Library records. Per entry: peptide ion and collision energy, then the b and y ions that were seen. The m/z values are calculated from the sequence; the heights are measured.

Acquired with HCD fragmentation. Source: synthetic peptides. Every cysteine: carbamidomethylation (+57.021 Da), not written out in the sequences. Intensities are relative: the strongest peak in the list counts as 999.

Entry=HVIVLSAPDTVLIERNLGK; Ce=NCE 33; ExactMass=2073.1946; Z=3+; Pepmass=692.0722
|mass/charge|Rel. Int.|annotation|
|:---|:---|:---|
|147.11|167|y1|
|204.13|165|y2|
|237.13|999|b2|
|350.22|293|b3|
|415.25|25|y7^2|
|431.26|24|y4|
|449.29|255|b4|
|471.79|112|y8^2|
|517.29|60|b10^2|
|562.37|147|b5|
|571.85|92|y10^2|
|587.36|127|y5|
|649.40|34|b6|
|677.89|491|y12^2|
|713.41|128|y13^2|
|716.40|292|y6|
|720.44|277|b7|
|756.92|124|y14^2|
|813.46|274|y15^2|
|829.49|528|y7|
|863.00|228|y16^2|
|919.54|225|y17^2|
|932.52|33|b9|
|942.57|621|y8|
|1033.57|63|b10|
|1041.64|133|y9|
|1142.69|160|y10|
|1257.72|80|y11|
|1354.77|534|y12|
|1425.81|62|y13|
|1512.84|109|y14|

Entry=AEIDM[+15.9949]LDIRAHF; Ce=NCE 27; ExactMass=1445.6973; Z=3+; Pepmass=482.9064
|mass/charge|Rel. Int.|annotation|
|:---|:---|:---|
|166.09|133|y1|
|201.09|437|b2|
|303.15|46|y2|
|314.17|14|b3|
|322.19|192|y5^2|
|374.18|19|y3|
|379.70|21|y6^2|
|429.20|5|b4|
|436.24|55|y7^2|
|509.76|235|y8^2|
|530.28|64|y4|
|537.27|5|b9^2|
|567.27|704|y9^2|
|623.82|999|y10^2|
|643.37|132|y5|
|688.34|133|y11^2|
|758.39|142|y6|
|804.34|5|b7|
|871.48|95|y7|
|1018.51|24|y8|
|1073.53|5|b9|
|1133.54|32|y9|

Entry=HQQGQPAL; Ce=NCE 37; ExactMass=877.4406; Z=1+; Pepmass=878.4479
|mass/charge|Rel. Int.|annotation|
|:---|:---|:---|
|266.12|999|b2|
|300.19|337|y3|
|394.18|161|b3|
|451.20|185|b4|
|579.26|286|b5|

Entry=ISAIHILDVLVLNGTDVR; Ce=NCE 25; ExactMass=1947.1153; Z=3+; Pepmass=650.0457
|mass/charge|Rel. Int.|annotation|
|:---|:---|:---|
|175.12|46|y1|
|201.12|53|b2|
|274.19|193|y2|
|387.71|103|y7^2|
|389.21|44|y3|
|432.25|63|b8^2|
|437.24|57|y8^2|
|481.79|255|b9^2|
|490.26|50|y4|
|493.79|19|y9^2|
|522.30|21|b5|
|538.33|278|b10^2|
|547.28|405|y5|
|587.86|312|b11^2|
|635.39|44|b6|
|644.41|60|b12^2|
|661.33|999|y6|
|729.94|27|b14^2|
|748.47|41|b7|
|774.41|724|y7|
|782.45|56|y14^2|
|863.50|140|b8|
|873.48|263|y8|
|962.57|658|b9|
|986.56|45|y9|
|1075.65|646|b10|
|1174.72|288|b11|

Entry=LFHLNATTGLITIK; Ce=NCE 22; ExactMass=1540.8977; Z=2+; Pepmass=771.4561
|mass/charge|Rel. Int.|annotation|
|:---|:---|:---|
|147.11|68|y1|
|260.20|33|y2|
|261.16|29|b2|
|361.24|95|y3|
|398.22|268|b3|
|399.22|19|b7^2|
|474.33|34|y4|
|511.30|195|b4|
|591.34|13|b11^2|
|625.35|65|b5|
|641.38|999|y12^2|
|644.43|48|y6|
|696.38|92|b6|
|714.91|145|y13^2|
|745.48|43|y7|
|797.43|33|b7|
|846.53|104|y8|
|898.48|17|b8|
|917.57|90|y9|
|1031.61|297|y10|
|1068.58|51|b10|
|1144.69|254|y11|
|1181.67|71|b11|
|1281.75|33|y12|
|1282.72|36|b12|
|1395.80|25|b13|

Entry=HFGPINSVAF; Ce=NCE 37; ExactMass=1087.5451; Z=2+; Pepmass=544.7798
|mass/charge|Rel. Int.|annotation|
|:---|:---|:---|
|166.09|999|y1|
|237.12|381|y2|
|276.65|27|b5^2|
|285.13|233|b2|
|333.67|43|b6^2|
|342.16|153|b3|
|377.19|130|b7^2|
|439.21|144|b4|
|552.29|575|b5|
|666.34|452|b6|
|753.37|504|b7|
|852.44|109|b8|
|923.47|60|b9|